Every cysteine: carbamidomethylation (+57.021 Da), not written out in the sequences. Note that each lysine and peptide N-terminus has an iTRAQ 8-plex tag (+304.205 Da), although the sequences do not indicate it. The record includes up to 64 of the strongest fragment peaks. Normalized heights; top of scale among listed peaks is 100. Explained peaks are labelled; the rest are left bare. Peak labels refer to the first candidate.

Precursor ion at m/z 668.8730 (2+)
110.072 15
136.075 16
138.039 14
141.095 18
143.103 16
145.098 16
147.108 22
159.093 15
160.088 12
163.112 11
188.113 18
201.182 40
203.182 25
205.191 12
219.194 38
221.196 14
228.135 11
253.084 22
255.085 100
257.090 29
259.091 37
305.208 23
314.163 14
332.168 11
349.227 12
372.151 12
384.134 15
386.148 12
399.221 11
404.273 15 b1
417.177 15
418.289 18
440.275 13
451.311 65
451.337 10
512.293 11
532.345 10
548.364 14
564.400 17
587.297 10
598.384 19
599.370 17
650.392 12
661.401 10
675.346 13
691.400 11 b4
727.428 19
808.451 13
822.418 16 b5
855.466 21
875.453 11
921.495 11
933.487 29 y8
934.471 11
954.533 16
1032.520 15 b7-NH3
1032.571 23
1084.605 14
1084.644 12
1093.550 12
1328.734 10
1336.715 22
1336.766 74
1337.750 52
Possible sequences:
1. VSEAMQVLR (55%)

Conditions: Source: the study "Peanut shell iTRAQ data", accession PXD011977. The origin of the sample is Arachis hypogaea. Sample details: run type: fraction series; material: shell; extract: high-pH reversed-phase peptide fraction; itraq channels: mixed treatment conditions. Digestion of the proteins employed trypsin. MS instrument: TripleTOF 5600.